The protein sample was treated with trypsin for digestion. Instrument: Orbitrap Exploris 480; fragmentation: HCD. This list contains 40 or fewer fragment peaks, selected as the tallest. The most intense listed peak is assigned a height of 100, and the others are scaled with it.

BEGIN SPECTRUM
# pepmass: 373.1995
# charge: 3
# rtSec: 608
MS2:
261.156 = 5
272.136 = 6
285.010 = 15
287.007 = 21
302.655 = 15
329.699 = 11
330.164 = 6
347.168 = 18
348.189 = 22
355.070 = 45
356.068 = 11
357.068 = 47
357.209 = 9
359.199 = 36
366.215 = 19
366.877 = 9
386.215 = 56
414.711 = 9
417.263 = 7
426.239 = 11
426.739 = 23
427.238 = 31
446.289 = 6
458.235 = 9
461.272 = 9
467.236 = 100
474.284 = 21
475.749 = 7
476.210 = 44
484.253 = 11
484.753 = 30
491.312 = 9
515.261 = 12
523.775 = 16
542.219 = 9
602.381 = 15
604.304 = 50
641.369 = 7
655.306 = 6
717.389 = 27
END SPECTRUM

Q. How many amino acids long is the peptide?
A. Peptide length = 10 residues.

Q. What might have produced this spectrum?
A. ALSEIKEGDR [0.99]

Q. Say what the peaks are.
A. 467.236 y8++, 386.215 b7++, 604.304 y5, 476.210 y4, 359.199 y6++, 717.389 y6, 347.168 y3, 523.775 y9++, 302.655 y5++, 515.261 y9-NH3++, 414.711 y7-H2O++, 458.235 y8-H2O++, 272.136 y2-H2O, 330.164 LSE internal

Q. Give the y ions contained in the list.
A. y3, y4, y5, y6, y8 and y9.

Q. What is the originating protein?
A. Ribosomal protein S1 family protein (MXAN_3559, Q1D6H1), residues 332 to 341.

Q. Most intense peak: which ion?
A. The m/z 467.236 peak is y8++, meaning the last 8 residues (SEIKEGDR), charge 2+.

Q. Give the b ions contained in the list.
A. b7.